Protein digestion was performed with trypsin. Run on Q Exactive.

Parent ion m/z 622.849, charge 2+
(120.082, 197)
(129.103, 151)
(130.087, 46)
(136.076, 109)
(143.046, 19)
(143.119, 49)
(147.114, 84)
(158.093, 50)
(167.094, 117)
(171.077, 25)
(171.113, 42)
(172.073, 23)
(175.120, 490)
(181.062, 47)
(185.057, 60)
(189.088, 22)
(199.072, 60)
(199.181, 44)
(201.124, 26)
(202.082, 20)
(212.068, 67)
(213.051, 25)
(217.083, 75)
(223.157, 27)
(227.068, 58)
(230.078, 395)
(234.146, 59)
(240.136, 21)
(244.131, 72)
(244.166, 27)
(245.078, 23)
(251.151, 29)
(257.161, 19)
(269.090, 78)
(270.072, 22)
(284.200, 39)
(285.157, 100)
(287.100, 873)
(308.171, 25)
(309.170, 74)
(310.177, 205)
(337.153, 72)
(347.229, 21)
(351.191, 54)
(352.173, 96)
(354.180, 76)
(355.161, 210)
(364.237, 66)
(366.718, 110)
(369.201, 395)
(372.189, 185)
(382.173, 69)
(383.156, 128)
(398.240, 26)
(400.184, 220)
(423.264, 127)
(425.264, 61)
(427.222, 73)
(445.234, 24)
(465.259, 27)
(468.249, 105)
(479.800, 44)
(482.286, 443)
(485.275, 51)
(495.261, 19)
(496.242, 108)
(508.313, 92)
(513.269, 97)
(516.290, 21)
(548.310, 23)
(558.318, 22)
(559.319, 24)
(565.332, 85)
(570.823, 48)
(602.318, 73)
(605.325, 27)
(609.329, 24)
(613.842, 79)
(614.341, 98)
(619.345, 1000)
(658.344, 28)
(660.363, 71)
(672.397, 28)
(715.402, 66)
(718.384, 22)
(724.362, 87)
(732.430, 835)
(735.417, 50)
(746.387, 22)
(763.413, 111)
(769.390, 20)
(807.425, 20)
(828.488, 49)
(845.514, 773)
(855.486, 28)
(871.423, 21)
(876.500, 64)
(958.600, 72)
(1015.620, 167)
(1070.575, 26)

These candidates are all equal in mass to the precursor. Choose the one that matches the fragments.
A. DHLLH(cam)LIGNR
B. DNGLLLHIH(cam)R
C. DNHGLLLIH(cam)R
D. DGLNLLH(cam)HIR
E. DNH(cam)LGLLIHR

The answer is B.

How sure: 90%
Fragment assignments: {"internal-GL-CO": 143.12, "y1-NH3": 158.09, "internal-GL": 171.11, "internal-NG": 172.07, "y1": 175.12, "a2": 202.08, "b2-H2O": 212.07, "b2-NH3": 213.05, "internal-LH-CO": 223.16, "b2": 230.08, "internal-LH": 251.15, "b3-H2O": 269.09, "b3-NH3": 270.07, "internal-GLL": 284.20, "internal-NGL": 285.16, "b3": 287.10, "internal-IH(cam)": 308.17, "y2-H2O": 351.19, "y2-NH3": 352.17, "internal-LLH": 364.24, "y5++": 366.72, "y2": 369.20, "a4": 372.19, "b4-H2O": 382.17, "b4-NH3": 383.16, "internal-NGLL": 398.24, "b4": 400.18, "y6++": 423.26, "internal-HIH(cam)": 445.23, "y3-NH3": 465.26, "y7++": 479.80, "y3": 482.29, "a5": 485.28, "b5-H2O": 495.26, "b5-NH3": 496.24, "y8++": 508.31, "b5": 513.27, "internal-LHIH(cam)": 558.32, "y9++": 565.33, "y4-NH3": 602.32, "b6-NH3": 609.33, "p-H2O++": 613.84, "p-NH3++": 614.34, "y4": 619.35, "y5-NH3": 715.40, "y5": 732.43, "a7": 735.42, "b7-NH3": 746.39, "b7": 763.41, "y6-NH3": 828.49, "y6": 845.51, "b8": 876.50, "y7": 958.60, "y8": 1015.62, "b9": 1070.58}